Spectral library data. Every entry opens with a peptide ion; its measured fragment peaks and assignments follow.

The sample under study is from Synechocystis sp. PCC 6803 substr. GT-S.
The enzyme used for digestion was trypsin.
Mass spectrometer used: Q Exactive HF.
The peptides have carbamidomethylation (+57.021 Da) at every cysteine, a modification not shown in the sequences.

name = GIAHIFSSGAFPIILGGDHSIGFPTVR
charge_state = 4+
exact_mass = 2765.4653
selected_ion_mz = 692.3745
mz	RA	Ion
210.0256	291
211.1445	291	int. PI
227.1754	55	int. II
243.1340	84
245.1297	48	int. FP
273.1343	49
324.2280	291	int. PII
428.2269	71
457.2474	51
466.3768	46
472.2867	165	y4
481.2207	49
484.7722	136
492.2934	173	b5
505.7417	85
507.2830	51	y9 2+
517.2821	46
549.7992	83
560.3120	288	y16 3+
584.8027	45
586.3646	158
587.2755	456
593.3071	86	b12 2+
621.8162	476	y12 2+
639.3608	67	b6
654.3157	49
675.2112	594
676.3797	270	y6
678.3557	512	y13 2+
680.3335	46
696.3561	54
699.4514	143
701.4344	83
726.3981	61	b7
734.8994	646	y14 2+
735.4019	670	y14 2+ M+1
742.3798	66
758.3627	78
789.4611	87	y7
791.4458	248	b16 2+
813.4244	84	b8
814.5138	64
831.4609	48	y16-NH3 2+
839.9674	904	y16 2+
852.4338	58	b9-H2O
855.4650	63
870.4496	210	b9
876.4907	197	y8
887.5118	146
887.9318	55
888.4455	162
913.4901	150	y17 2+
920.9744	46
941.4843	999	b10
967.4682	55
1000.6000	58
1013.5570	85	y9
1060.5660	59
1088.5510	554	b11
1090.5649	146
1097.5880	142
1242.6270	232	y12
1355.7030	86	y13
1356.7150	123	y13 M+1
END
Certainty: secure, 99%